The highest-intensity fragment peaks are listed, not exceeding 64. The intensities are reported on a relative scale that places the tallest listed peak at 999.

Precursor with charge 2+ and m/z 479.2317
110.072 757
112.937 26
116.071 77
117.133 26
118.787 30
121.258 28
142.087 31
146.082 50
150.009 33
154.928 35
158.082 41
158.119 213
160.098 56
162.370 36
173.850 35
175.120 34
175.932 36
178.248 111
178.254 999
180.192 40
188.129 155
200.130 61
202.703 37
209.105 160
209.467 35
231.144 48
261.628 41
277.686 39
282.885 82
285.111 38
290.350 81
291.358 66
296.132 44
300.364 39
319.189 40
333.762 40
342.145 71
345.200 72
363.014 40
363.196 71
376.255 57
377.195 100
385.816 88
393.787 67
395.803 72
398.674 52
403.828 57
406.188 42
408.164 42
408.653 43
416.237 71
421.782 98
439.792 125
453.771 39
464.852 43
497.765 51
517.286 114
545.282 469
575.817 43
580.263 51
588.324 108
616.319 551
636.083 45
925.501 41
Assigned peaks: 110.072 Imm-H, 342.145 y3, 345.200 b1, 377.195 b5 2+, 416.237 b2, 517.286 a3, 545.282 b3, 588.324 a4, 616.319 b4
Candidates:
* [TMT6plex]-DAEAHAD (fairly high, 85%)
* another sequence or form (very low, 15%)
PTMs: a TMT 6/10/11-plex tag on the N-terminus
Formula: C36[13C]4H61N10[15N]O16
Calculated monoisotopic mass: 956.4402 Da
Precursor error: +9.0 ppm
Explained intensity: 36%
Bonds covered: 5 of 6
Source protein: Chaperone protein DnaK (dnaK, B8FUN4)
Taxon: Desulfitobacterium hafniense
Precursor neutral mass: 956.449 Da
Cleavage: one end was not made by the enzyme

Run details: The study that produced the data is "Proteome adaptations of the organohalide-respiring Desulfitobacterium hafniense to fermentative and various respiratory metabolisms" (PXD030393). Sample source (organism): Desulfitobacterium hafniense DCB-2. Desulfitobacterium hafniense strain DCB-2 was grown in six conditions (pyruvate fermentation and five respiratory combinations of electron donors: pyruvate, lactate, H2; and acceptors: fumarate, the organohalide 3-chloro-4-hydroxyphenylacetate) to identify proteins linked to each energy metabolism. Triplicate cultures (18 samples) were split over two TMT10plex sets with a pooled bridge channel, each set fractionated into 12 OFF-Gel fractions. Sample conditions: strain: DCB-2; material: cells; extract: OFF-Gel peptide fraction; fraction: 02. The digest was prepared with trypsin. MS2 spectra: HCD, acquired on Orbitrap Fusion Lumos.